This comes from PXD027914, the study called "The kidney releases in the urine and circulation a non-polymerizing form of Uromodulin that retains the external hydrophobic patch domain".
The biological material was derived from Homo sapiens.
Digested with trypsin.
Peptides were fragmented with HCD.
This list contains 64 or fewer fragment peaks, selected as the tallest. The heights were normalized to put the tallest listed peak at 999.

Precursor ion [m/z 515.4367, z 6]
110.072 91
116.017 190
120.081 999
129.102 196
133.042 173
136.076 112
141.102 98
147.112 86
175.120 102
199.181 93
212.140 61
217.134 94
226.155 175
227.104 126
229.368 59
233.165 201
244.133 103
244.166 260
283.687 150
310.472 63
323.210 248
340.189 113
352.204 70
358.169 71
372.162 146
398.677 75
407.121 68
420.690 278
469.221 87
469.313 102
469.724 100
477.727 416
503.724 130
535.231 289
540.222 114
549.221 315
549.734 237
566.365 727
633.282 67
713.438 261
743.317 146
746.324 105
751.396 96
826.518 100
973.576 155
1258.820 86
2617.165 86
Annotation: y1 +K (147.112) | y2 +P (244.166) | y4 +PK (469.313) | y5 +P (566.365) | y5++ (283.687) | y6 +F (713.438) | y7 +L (826.518) | y8 +F (973.576) | b2 +DK (244.133) | b6 (743.317) | b6++ (372.162) | b7++ +P (420.690) | b8++ +P (469.221) | b9++ +C(cam) (549.221) | b11++ +PA (633.282) | b13++ +PE (746.324) | y1-H2O (129.102) | y2-H2O (226.155) | b2-NH3 (227.104) | b9-H2O++ (540.222) | PPK internal (323.210) | PEL internal (340.189) | immonium H (110.072) | immonium F (120.081) | immonium C(cam) (133.042) | b8++ isotope (469.724)
Candidate sequences:
- DKTHTC(cam)PPC(cam)PAPELLGGPSVFLFPPKPK, high, 99%
Precursor mass error: +1.4 ppm
Share of listed intensity explained: 67%
Backbone bonds with an ion: 14 of 27
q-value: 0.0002
Neutral mass: 3086.577 Da
Cleavage: one end was not made by the enzyme